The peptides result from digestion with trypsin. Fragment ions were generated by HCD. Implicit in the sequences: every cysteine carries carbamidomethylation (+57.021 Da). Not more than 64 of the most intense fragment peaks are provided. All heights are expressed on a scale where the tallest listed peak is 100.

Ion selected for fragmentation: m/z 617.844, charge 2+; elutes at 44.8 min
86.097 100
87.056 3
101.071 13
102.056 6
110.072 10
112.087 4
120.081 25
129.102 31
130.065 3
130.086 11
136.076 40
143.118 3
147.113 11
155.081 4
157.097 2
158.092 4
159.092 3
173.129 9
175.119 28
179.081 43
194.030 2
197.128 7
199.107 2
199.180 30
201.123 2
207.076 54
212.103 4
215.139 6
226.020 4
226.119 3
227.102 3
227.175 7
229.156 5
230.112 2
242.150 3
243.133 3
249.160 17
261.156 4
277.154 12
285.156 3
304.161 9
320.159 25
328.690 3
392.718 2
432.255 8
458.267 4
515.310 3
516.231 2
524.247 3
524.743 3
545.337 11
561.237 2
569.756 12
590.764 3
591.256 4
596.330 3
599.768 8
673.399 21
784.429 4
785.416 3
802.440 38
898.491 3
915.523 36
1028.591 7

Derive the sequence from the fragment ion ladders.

Taking the precursor at m/z 617.844 with its charge of 2+, we get a neutral mass of 1233.673 Da.

y ladder as read from the C-terminus, with water plus a proton (19.018) as the base:
y1 175.119: +156.101 = R
y2 304.161: +129.042 = E
y3 432.255: +128.094 = K
y4 545.337: +113.082 = L/I
y5 673.399: +128.062 = Q
y6 802.440: +129.041 = E
y7 915.523: +113.083 = L/I
Spacing between the final y ion and MH+: 319.16 = perhaps R + Y (order unknown)

b ions in order from the N-terminus, measured from a proton (1.007):
b1 207.076: +206.069 = Y with the terminal +43.01
b2 320.159: +113.083 = L/I

Assigned peptide [+43.0058]-YLLEQLKER, theoretical mass 1233.672 Da. Telling L from I takes more than these masses.

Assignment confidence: very strong
Assignments:
immonium L/I 86.097
immonium Q 101.071
immonium E 102.056
immonium R-17 112.087
immonium Y 136.076
y1-17 158.092
y1 175.119
a1 179.081
int(LL-28) 199.180
b1 207.076
int(LE-28) 215.139
int(LL) 227.175
int(QL) 242.150
int(LE) 243.133
y2 304.161
b2 320.159
y5-17(2+) 328.690
y6-18(2+) 392.718
y3 432.255
y7(2+) 458.267
y4 545.337
y5 673.399
y6-18 784.429
b6-18 785.416
y6 802.440
y7-17 898.491
y7 915.523